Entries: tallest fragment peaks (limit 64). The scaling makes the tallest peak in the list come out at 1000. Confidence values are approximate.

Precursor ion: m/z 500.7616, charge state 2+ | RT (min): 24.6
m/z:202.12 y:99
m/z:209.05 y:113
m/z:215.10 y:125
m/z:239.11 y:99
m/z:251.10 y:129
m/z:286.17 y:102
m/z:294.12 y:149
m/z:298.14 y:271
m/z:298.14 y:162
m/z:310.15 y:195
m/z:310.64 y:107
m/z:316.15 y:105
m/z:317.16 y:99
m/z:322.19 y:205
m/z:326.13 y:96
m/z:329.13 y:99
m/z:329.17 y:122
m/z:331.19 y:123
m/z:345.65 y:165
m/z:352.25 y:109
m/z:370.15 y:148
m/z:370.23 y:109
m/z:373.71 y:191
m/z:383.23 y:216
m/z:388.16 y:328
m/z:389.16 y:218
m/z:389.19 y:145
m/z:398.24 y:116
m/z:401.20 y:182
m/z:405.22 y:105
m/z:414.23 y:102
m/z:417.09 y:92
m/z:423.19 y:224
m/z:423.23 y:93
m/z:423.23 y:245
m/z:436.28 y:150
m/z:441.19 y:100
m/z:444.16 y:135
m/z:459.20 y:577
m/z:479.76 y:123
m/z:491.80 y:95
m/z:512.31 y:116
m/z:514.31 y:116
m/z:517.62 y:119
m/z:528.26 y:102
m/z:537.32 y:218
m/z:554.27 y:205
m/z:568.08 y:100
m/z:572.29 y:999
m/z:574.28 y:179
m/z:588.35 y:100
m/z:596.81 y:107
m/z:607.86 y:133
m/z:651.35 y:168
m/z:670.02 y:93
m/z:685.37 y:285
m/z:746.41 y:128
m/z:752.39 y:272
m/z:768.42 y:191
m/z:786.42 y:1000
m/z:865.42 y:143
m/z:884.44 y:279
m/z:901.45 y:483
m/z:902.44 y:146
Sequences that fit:
* VDTILAHTM | firm, 99%
PTMs: none | Precursor mass error: +2.7 ppm | Matched intensity: 45% | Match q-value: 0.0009 | Source protein: Laminin subunit beta-2 (Lamb2, Q61292) | Position in protein: 1570-1578 | Protein's organism: Mus musculus | Measured neutral mass: 999.509 Da
Annotation: 786.42 y(7), 572.29 y(5), 459.20 y(4), 901.45 y(8), 388.16 y(3), 685.37 y(6), 298.14 b(3)-18, 423.23 int LAHT, 554.27 y(5)-18, 310.15 int AHT, 768.42 y(7)-18, 370.15 y(3)-18, 251.10 y(2), 215.10 b(2), 316.15 b(3), 441.19 y(4)-18

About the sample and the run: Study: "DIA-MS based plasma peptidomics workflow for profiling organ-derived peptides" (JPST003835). In terms of species, the sample is from Mus musculus. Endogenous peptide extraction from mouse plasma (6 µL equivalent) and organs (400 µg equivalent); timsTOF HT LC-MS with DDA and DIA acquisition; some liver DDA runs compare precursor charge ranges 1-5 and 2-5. Sample conditions: material: plasma; extract: endogenous peptide extract. Protease treatment was omitted before the peptides were measured. The mass spectrometer used for acquisition was timsTOF HT.